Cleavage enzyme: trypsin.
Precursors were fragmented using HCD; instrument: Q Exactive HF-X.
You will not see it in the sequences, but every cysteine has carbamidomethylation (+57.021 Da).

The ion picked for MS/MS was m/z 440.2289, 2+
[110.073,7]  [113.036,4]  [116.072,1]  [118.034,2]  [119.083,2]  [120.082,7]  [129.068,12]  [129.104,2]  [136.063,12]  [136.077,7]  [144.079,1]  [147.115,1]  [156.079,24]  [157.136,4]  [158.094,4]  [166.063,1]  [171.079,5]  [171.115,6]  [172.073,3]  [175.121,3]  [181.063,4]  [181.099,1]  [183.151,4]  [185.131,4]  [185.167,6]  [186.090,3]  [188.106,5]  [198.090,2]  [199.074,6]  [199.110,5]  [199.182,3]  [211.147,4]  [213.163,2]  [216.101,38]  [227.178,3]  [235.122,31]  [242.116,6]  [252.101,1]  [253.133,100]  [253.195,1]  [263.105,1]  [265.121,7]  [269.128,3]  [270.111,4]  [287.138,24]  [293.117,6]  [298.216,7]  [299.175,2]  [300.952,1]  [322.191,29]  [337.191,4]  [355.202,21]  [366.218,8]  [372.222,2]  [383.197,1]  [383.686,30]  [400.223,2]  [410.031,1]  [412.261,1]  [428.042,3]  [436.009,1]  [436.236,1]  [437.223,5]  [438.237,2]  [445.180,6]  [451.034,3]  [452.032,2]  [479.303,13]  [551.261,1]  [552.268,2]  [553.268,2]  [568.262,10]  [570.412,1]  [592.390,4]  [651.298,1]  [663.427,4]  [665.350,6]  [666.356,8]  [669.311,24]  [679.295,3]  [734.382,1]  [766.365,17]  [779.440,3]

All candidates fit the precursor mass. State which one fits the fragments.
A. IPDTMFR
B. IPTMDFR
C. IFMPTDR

B
Per candidate, the matched b and y ions number 6 for A, 8 for B and 3 for C.

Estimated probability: 99%
Explained peaks: y6²⁺ 383.686, y2 322.191, y5 669.311, y6 766.365, y4 568.262, F immonium 120.082, internal-PTMD 445.180, y3 437.223, b2 211.147, a2 183.151, y1-NH3 158.094, y1 175.121, y5-H2O 651.298